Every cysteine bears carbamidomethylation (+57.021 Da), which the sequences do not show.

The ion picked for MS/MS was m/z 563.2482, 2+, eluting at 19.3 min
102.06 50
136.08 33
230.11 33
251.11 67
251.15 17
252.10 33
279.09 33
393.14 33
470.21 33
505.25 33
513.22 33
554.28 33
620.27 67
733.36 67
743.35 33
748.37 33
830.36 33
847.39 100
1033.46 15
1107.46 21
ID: DYNIDM(+15.99)NPK
How sure: high
Monoisotopic mass: 1124.4808 Da; Precursor mass error: +0.9 ppm; Explained intensity: 50%; Backbone bonds with an ion: 4 of 8; Protein: Guanosine nucleotide diphosphate dissociation inhibitor (gdi, O65744); Neutral mass: 1124.482 Da
Peaks accounted for: 136.08 (Imm-Y) | 279.09 (b2) | 393.14 (b3) | 505.25 (y4) | 620.27 (y5) | 733.36 (y6) | 830.36 (y7-NH3) | 847.39 (y7)

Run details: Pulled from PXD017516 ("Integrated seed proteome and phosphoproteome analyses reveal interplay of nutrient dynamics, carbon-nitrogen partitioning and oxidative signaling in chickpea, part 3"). The sample material stems from Cicer arietinum. Conditions of this sample: material: seed; extract: TiO2 phosphopeptide enrichment. The digesting enzyme was trypsin. These spectra were measured on TripleTOF 6600.